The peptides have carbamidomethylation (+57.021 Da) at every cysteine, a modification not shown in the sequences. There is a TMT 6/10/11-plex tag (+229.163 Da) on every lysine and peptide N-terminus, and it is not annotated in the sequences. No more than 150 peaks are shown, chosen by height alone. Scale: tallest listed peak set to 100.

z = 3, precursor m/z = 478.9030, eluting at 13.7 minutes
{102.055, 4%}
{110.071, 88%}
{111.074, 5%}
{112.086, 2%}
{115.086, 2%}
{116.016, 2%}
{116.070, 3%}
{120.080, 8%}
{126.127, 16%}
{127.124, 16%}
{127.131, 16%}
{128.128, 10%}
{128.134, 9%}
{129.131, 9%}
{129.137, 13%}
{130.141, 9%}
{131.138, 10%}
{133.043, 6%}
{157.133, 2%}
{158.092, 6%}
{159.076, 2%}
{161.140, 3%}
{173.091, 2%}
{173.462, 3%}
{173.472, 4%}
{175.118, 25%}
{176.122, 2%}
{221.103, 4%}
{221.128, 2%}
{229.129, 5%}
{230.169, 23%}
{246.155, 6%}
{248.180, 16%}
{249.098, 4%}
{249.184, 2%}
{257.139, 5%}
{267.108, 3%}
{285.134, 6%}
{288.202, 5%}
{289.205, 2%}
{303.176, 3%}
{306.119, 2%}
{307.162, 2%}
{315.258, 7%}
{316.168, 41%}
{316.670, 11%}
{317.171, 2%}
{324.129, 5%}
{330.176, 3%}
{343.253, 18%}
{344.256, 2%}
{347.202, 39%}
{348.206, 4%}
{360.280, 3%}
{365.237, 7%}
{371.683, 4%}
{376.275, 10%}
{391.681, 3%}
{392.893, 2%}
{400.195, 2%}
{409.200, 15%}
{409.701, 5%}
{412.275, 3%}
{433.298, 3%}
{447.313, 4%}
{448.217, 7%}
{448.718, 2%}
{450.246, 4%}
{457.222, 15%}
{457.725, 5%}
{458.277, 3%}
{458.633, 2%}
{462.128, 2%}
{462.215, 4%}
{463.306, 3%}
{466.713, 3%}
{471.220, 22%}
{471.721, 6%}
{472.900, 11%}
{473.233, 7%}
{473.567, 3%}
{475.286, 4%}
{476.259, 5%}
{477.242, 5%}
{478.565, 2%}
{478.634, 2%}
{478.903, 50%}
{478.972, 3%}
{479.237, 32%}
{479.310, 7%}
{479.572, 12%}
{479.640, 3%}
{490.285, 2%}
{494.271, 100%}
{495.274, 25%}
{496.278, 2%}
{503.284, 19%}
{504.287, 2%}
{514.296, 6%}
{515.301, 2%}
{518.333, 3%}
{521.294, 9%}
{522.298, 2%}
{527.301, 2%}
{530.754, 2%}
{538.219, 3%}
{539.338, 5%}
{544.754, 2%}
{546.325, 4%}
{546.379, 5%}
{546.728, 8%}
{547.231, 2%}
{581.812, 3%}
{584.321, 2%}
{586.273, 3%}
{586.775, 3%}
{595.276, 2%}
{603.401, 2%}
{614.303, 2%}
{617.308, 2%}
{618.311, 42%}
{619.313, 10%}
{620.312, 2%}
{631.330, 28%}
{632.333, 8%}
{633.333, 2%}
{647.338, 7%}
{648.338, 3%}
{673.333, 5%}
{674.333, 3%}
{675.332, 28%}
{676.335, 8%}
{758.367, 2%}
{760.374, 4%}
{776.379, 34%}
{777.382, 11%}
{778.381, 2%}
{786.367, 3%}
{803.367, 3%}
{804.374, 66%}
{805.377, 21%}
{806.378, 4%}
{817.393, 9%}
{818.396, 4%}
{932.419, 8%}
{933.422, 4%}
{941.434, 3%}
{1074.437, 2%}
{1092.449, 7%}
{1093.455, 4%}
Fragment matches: y1 +R at 175.118 | y2 +A at 246.155 | y3 +T at 347.202 | y4 +F at 494.271 | y5 +H at 631.330 | y5²⁺ at 316.168 | y6 +E at 760.374 | y7 +G at 817.393 | y7²⁺ at 409.200 | y8 +N(deam) at 932.419 | y8²⁺ at 466.713 | y9 +C at 1092.449 | y9²⁺ at 546.728 | b1 +I at 343.253 | b2 +C at 503.284 | b3 +N(deam) at 618.311 | b4 +G at 675.332 | b5 +E at 804.374 | b6 +H at 941.434 | b6²⁺ at 471.220 | b7²⁺ +F at 544.754 | b8²⁺ +T at 595.276 | y1-NH3 at 158.092 | y2-NH3 at 229.129 | y3-NH3 at 330.176 | y4-H2O at 476.259 | y4-NH3 at 477.242 | y5-NH3 at 614.303 | y5-H2O²⁺ at 307.162 | y6-H2O²⁺ at 371.683 | y7-H2O²⁺ at 400.195 | y9-H2O at 1074.437 | y9-NH3²⁺ at 538.219 | b5-H2O at 786.367 | b6-H2O²⁺ at 462.215 | b8-H2O²⁺ at 586.273 | a1 at 315.258 | a2 at 475.286 | a4 at 647.338 | a5 at 776.379 | precursor-H2O³⁺ at 472.900 | precursor³⁺ at 478.903 | internal TA at 173.091 | internal EH-H2O at 249.098 | internal HF-CO at 257.139 | internal EH at 267.108 | internal HF at 285.134 | internal GEH-H2O at 306.119 | internal GEH at 324.129 | internal CN(deam)GE at 462.128 | E immonium at 102.055 | H immonium at 110.071 | R-NH3 immonium at 112.086 | F immonium at 120.080 | C(cam) immonium at 133.043 | tag ion at 230.169 | reporter at 126.127 | reporter at 127.124 | reporter at 127.131 | reporter at 128.128 | reporter at 128.134 | reporter at 129.131 | reporter at 129.137 | reporter at 130.141 | reporter at 131.138 | H immonium M+1 at 111.074 | y1 M+1 at 176.122 | y5²⁺ M+1 at 316.670 | y5²⁺ M+2 at 317.171 | b1 M+1 at 344.256 | y3 M+1 at 348.206 | y7²⁺ M+1 at 409.701 | b6²⁺ M+1 at 471.721 | precursor-H2O³⁺ M+1 at 473.233 | precursor-H2O³⁺ M+2 at 473.567 | precursor³⁺ M+1 at 479.237 | precursor³⁺ M+2 at 479.572 | y4 M+1 at 495.274 | y4 M+2 at 496.278 | b2 M+1 at 504.287 | y9²⁺ M+1 at 547.231 | b8-H2O²⁺ M+1 at 586.775 | b3 M+1 at 619.313 | b3 M+2 at 620.312 | y5 M+1 at 632.333 | y5 M+2 at 633.333 | a4 M+1 at 648.338 | b4 M+1 at 676.335 | a5 M+1 at 777.382 | a5 M+2 at 778.381 | b5 M+1 at 805.377 | b5 M+2 at 806.378 | y7 M+1 at 818.396 | y8 M+1 at 933.422 | y9 M+1 at 1093.455
First choice: ICN(deam)GEHFTAR
ID confidence: firm
Mods: deamidation on N3
Error: -3.7 ppm
Bonds covered: 9 of 9
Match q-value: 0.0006
Protein: Eukaryotic translation initiation factor 3 subunit G (TIF35, G0S5V8)
Taxon: Chaetomium thermophilum
Precursor neutral mass: 1433.687 Da

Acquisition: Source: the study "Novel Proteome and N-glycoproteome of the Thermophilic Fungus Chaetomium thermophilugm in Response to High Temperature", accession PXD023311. Derived from Thermochaetoides thermophila. Enzyme: trypsin. Mass spectrometer: Q Exactive Plus. Fragmentation method: HCD.